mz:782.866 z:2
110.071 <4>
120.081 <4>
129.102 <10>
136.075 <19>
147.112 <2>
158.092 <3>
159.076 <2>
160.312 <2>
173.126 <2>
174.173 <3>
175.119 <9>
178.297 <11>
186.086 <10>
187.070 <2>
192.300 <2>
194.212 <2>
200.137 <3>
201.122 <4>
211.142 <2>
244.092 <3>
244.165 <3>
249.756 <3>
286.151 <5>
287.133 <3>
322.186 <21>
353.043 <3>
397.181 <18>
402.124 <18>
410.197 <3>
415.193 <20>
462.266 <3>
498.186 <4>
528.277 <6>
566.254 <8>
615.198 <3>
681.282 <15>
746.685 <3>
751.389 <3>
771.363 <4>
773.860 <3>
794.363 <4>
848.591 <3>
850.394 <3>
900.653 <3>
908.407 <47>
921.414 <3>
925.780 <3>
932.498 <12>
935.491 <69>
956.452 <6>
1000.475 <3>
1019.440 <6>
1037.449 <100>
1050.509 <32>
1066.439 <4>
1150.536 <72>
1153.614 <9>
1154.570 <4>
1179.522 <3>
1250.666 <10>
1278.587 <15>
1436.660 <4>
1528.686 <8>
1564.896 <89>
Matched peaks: {"175.119": "y1", "322.186": "y2", "566.254": "y4", "681.282": "y5", "794.363": "y6", "908.407": "y7", "1037.449": "y8", "1150.536": "y9", "1278.587": "y10", "1436.660": "y12", "186.086": "b2", "287.133": "b3", "415.193": "b4", "528.277": "b5", "771.363": "b7", "1019.440": "y8-H2O", "397.181": "b4-H2O", "158.092": "a2", "773.860": "parent-H2O^2", "159.076": "int GT", "244.092": "int EN", "120.081": "imm. F"}
Best match: (+57.02)-AGTQIENIDEDFR
Confidence: 0.85
Other candidates: another sequence or form, 0.15
Modified residues: carbamidomethylation on the N-terminus
Elemental formula: C65H101N19O26
Calculated mass: 1563.7165 Da
Bond coverage: 11 of 12
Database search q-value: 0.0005
Protein's organism: Homo sapiens
Measured neutral mass: 1563.717 Da
Stretches of unproven order: E10-D11

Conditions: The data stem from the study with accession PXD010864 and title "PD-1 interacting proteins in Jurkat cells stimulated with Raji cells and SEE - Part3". Sampled organism(s): Homo sapiens. The sample: strain: Jurkat T cells with Raji B cells; material: cell lysate; extract: Strep-Tactin affinity purification of PD-1 complexes. Proteins were cut into peptides with trypsin. Recorded on Orbitrap Fusion Lumos. Charge deconvolution was applied to those fragments whose charge was readable.